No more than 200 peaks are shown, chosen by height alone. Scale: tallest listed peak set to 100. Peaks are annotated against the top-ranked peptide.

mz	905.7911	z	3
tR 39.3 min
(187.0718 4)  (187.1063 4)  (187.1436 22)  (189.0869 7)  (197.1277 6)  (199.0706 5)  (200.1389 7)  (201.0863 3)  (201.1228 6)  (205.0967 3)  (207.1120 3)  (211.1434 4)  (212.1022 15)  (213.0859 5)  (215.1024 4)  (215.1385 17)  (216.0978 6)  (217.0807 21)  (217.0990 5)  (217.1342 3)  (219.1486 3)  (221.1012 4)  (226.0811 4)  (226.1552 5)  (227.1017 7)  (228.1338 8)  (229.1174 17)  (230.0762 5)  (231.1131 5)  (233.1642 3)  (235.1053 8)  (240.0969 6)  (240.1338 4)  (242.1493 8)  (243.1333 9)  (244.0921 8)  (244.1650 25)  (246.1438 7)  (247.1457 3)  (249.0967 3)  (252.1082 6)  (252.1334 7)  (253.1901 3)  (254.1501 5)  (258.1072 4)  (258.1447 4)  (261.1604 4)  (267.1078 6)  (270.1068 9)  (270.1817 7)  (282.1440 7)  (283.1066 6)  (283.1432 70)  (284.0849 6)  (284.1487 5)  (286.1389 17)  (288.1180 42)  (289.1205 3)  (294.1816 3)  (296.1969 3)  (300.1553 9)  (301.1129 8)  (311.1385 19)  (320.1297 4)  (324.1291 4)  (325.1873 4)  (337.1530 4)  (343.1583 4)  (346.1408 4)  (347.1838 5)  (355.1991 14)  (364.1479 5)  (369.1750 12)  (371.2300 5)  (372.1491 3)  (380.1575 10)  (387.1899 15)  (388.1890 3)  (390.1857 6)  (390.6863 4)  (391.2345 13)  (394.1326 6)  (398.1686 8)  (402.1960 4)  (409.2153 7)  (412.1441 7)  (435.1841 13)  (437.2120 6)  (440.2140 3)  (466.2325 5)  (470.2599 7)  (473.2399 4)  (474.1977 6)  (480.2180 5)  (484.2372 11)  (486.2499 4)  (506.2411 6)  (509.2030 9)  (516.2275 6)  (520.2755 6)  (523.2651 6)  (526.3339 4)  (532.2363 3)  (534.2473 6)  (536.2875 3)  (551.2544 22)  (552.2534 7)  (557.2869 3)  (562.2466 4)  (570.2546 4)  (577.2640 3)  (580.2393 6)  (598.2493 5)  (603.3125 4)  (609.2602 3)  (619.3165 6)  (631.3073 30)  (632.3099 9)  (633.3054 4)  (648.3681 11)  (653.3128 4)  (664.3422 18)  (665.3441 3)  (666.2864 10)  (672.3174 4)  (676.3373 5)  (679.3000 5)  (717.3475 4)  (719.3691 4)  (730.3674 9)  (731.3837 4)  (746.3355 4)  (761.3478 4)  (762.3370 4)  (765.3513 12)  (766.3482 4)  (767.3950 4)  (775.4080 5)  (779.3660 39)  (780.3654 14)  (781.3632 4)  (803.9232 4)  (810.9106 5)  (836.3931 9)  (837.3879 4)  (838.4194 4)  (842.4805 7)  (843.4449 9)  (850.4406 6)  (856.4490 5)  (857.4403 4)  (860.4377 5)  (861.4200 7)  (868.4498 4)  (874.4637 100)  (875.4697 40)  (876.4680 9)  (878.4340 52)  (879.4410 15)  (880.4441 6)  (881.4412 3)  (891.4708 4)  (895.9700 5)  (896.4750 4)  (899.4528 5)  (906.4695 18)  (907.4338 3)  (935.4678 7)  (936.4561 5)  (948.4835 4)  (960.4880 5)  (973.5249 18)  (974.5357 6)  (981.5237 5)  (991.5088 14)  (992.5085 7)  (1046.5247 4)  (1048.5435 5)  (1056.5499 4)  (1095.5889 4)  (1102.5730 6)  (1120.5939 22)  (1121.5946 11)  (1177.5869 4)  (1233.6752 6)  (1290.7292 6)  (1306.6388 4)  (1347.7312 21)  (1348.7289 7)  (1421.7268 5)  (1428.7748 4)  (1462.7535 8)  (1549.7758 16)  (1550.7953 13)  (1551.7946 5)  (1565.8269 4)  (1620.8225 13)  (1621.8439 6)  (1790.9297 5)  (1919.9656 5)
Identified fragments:
  244.17 y2 +PK
  391.23 y3 +F
  520.28 y4 +E
  648.37 y5 +K
  874.46 y7 +PE
  973.52 y8 +V
  1120.59 y9 +F
  1233.68 y10 +L
  1290.73 y11 +G
  1347.73 y12 +G
  1462.75 y13 +D
  1549.78 y14 +S
  775.41 y14 2+
  1620.82 y15 +A
  810.91 y15 2+
  1790.93 y17 +GL
  895.97 y17 2+
  1919.97 y18 +E
  960.49 y18 2+
  311.14 b2 +YF
  398.17 b3 +S
  598.25 b5 +EA
  226.16 y2-H2O
  252.13 y4-NH3 2+
  856.45 y7-H2O
  857.44 y7-NH3
  1102.57 y9-H2O
  380.16 b3-H2O
  509.20 b4-H2O
  580.24 b5-H2O
  679.30 b6-H2O
  907.43 b8-H2O
  283.14 a2
  570.25 a5
  228.13 int(GGL)
  230.08 int(DGG)
  242.15 int(GLA)
  270.11 int(SEA-H2O)
  270.18 int(AVV)
  282.14 int(EAV-H2O)
  286.14 int(VEG)
  288.12 int(SEA)
  300.16 int(EAV)
  343.16 int(DGGL)
  346.14 int(FSE-H2O)
  355.20 int(PEK)
  364.15 int(FSE)
  435.18 int(FSEA)
  473.24 int(FVPE)
  484.24 int(PEKE)
  631.31 int(PEKEF)
  284.15 a2 iso1
  289.12 int(SEA) iso1
  632.31 int(PEKEF) iso1
  875.47 y7 iso1
  876.47 y7 iso2
  896.48 y17 2+ iso1
  974.54 y8 iso1
  1121.59 y9 iso1
  1348.73 y12 iso1
Sequence: YFSEAVVEGLASDGGLFVPEKEFPK (prob. 0.99)
PTMs: none | Molecular formula: C127H187N27O39 | Theoretical neutral mass: 2714.3479 Da | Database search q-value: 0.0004 | Protein: Threonine synthase-like 1 (Thnsl1, Q8BH55) | Protein's organism: Mus musculus | Precursor neutral mass: 2714.351 Da | Residues whose order the peaks leave open: Y1-F2, E4-A5, G9-L10, P19-E20, P24-K25

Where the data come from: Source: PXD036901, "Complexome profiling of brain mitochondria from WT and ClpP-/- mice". Organism of origin: Mus musculus. Conditions of this sample: run type: fraction series; material: brain mitochondria; genotype: Clpp knockout; extract: digitonin-solubilised mitochondrial complexes. Proteins were cut into peptides with trypsin. The fragmentation method was HCD, and the measurements were made on Q Exactive.